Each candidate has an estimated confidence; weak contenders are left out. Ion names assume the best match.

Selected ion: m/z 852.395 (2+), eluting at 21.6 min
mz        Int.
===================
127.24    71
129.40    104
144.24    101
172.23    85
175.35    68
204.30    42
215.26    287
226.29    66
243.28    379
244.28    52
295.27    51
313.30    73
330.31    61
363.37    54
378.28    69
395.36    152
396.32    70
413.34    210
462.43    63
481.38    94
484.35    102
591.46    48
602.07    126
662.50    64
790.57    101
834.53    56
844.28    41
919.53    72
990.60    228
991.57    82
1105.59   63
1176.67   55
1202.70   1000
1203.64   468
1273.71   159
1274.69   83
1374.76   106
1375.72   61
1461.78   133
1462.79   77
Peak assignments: 175.35 = y1, 363.37 = y3, 462.43 = y4, 591.46 = y5, 662.50 = y6, 790.57 = y7, 919.53 = y8, 990.60 = y9, 1105.59 = y10, 1202.70 = y11, 602.07 = y11^2+, 1273.71 = y12, 1374.76 = y13, 1461.78 = y14, 172.23 = b1, 243.28 = b2, 330.31 = b3, 226.29 = b2-NH3, 313.30 = b3-NH3, 413.34 = b4-H2O, 484.35 = b5-H2O, 144.24 = a1, 215.26 = a2, 991.57 = y9 isotope, 1203.64 = y11 isotope, 1274.69 = y12 isotope, 1375.72 = y13 isotope, 1462.79 = y14 isotope
Rank 1: (cam)-NASTAPDAEQAEVTSR
Reliability: 85%
Molecular formula: C67H110N22O30
Backbone bonds with an ion: 14 of 15
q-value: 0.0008
From protein: carbonyl reductase (NADPH) (A0A913Y6R0)
Protein positions: 95-110
Species: Exaiptasia diaphana

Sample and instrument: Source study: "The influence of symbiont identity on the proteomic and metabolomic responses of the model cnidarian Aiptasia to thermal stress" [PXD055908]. Source species: Exaiptasia diaphana. The study asks how the identity of the dinoflagellate symbiont (native Breviolum minutum versus non-native Symbiodinium microadriaticum or Durusdinium trenchii) shapes the host proteome and metabolome response of the anemone Aiptasia to heat stress. Inoculated anemones were kept at control temperature or ramped to 32 °C, with 5 replicate jars per symbiont and temperature, and the host fraction was analysed. Digestion protease: trypsin. Data were collected with HCD fragmentation on Orbitrap Fusion Lumos. MS2 resolution: low (0.5 m/z tolerance).